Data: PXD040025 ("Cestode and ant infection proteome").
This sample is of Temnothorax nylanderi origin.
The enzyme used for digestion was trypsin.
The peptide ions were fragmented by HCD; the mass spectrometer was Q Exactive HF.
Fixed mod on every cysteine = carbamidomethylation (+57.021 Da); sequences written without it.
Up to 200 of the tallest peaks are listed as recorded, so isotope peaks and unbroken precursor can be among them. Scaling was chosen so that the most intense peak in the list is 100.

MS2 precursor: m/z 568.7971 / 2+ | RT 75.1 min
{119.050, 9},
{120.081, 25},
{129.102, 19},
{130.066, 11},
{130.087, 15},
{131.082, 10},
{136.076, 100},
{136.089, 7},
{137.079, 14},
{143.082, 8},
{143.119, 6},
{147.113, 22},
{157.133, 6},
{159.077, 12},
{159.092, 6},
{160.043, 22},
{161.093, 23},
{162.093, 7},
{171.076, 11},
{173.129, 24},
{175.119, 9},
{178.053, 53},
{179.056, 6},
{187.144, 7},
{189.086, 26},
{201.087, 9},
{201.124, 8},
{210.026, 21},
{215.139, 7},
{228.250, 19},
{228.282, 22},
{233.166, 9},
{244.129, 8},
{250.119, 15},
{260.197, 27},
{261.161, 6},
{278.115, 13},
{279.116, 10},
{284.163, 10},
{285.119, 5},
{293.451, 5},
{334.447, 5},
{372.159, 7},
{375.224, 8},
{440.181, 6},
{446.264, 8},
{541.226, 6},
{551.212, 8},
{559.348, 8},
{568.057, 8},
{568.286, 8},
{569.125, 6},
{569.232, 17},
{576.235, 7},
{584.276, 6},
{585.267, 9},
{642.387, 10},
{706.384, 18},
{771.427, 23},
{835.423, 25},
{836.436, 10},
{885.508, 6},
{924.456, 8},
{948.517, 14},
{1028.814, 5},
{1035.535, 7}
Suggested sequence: TSIEM[Oxidation]LADLK (prob. 99%)
Mods: oxidation on M5; Molecular formula: C48H85N11O18S; Precursor error: +0.2 ppm; Intensity explained: 31%; Backbone bonds with an ion: 9 of 9
Peak labels: 129.102: y_1-H2O | 130.087: y_1-NH3 | 147.113: y_1 | 161.093: a_2 | 171.076: b_2-H2O | 189.086: b_2 | 260.197: y_2 | 284.163: b_3-H2O | 375.224: y_3 | 446.264: y_4 | 559.348: y_5 | 642.387: y_6-CH4SO | 706.384: y_6 | 771.427: y_7-CH4SO | 835.423: y_7 | 948.517: y_8 | 1035.535: y_9